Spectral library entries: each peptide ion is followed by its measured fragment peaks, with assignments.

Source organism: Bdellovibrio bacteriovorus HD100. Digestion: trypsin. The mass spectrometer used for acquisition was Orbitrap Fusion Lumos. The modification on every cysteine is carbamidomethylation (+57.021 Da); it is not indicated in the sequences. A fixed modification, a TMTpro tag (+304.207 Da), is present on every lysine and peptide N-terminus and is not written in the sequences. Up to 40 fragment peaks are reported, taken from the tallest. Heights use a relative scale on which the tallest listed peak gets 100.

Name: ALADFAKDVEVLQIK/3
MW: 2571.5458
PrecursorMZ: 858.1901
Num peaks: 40
226.822 100
230.170 24
232.177 10
305.215 17 tag ion
348.256 8 a1
376.251 43 b1
451.320 85 y1
489.334 22 b2
548.372 10
560.371 10 b3
564.403 40 y2
675.394 39 b4
692.461 31 y3
720.918 35 b8++
721.418 48 b8++ iso1
770.454 9 b9++
770.957 11 b9++ iso1
805.544 32 y4
820.472 24
834.976 48 b10++
884.513 31 b11++
904.615 13 y5
933.553 16
941.054 25 b12++
949.579 17 y11++
950.080 31 y11++ iso1
1005.082 17 b13++
1005.575 30 b13++ iso1
1033.655 15 y6
1043.119 10
1062.120 11
1132.727 13 y7
1206.216 18
1206.719 62
1207.715 68
1209.720 43
1247.746 8 y8
1609.903 8
2257.298 9
2263.346 9
Assignment confidence: 0.99

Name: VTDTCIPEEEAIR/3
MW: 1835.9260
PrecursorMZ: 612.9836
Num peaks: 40
226.822 45
227.102 8 int(PE)
230.170 9
305.214 18 tag ion
352.202 7
355.070 11
356.069 17
356.145 9 int(PEE)
357.066 16
358.068 18
386.712 11
404.283 25 b1
418.299 19
422.213 16 y7++
450.316 8
451.320 22
488.281 9 y4
489.334 7
505.329 12 b2
508.341 7
556.223 8 int(PEEEA)
585.323 16
617.323 20 y5
620.357 32 b3
703.396 14 b4-H2O
721.401 18 b4
746.364 21 y6
775.470 7
790.426 30
807.489 11
808.494 12
843.419 100 y7
853.437 11 a5
881.436 27 b5
1063.649 9
1064.652 35
1067.647 7
1068.662 15
1069.663 17
1070.667 29
Assignment confidence: 0.99

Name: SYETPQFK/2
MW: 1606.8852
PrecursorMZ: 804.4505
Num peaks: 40
226.813 35
226.829 58
230.170 24
233.181 9
305.215 16 tag ion
392.246 20 b1
420.241 9
451.319 31 y1
501.271 23
555.310 8 b2
582.801 9
594.332 7
598.387 29 y2
617.321 25
618.326 47
645.331 16
684.354 45 b3
691.404 9
732.364 11
745.522 7
776.392 65
785.398 48 b4
795.447 9 prec-H2O++
823.498 100 y4
826.890 12
924.551 28 y5
1010.512 19 b6
1016.498 7
1120.020 7
1125.526 20
1127.538 18
1129.583 8 a7
1157.579 12 b7
1216.651 11 y7
1246.604 8
1446.757 29
1448.747 29
1449.771 25
1450.762 29
1452.768 27
Assignment confidence: 0.99

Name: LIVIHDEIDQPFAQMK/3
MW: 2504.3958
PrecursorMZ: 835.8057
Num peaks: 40
110.071 25 imm(H)
217.133 9 int(PF-CO)
226.814 23
226.830 17
230.170 7
245.128 9 int(PF)
253.092 13 int(HD)
305.213 9 tag ion
316.164 8 int(PFA)
364.124 6 int(HDE-H2O)
382.134 9 int(HDE)
418.297 21 b1
440.799 25 b5++
444.224 9 int(QPFA)
451.318 48 y1
498.312 73 b6++
513.290 9 y6++
531.381 40 b2
548.836 21
562.833 100 b7++
582.359 52 y2
610.244 14
619.377 23 b8++
630.449 74 b3
676.889 74 b9++
685.401 21
693.391 15 y3-NH3
710.417 29 y3
726.920 9
740.919 37 b10++
743.533 83 b4
781.453 41 y4
789.945 7
880.591 7 b5
928.524 11 y5
995.615 7 b6
1025.574 60 y6
1136.612 13 y7-NH3
1268.656 7 y8
1352.767 11 b9
Assignment confidence: 0.99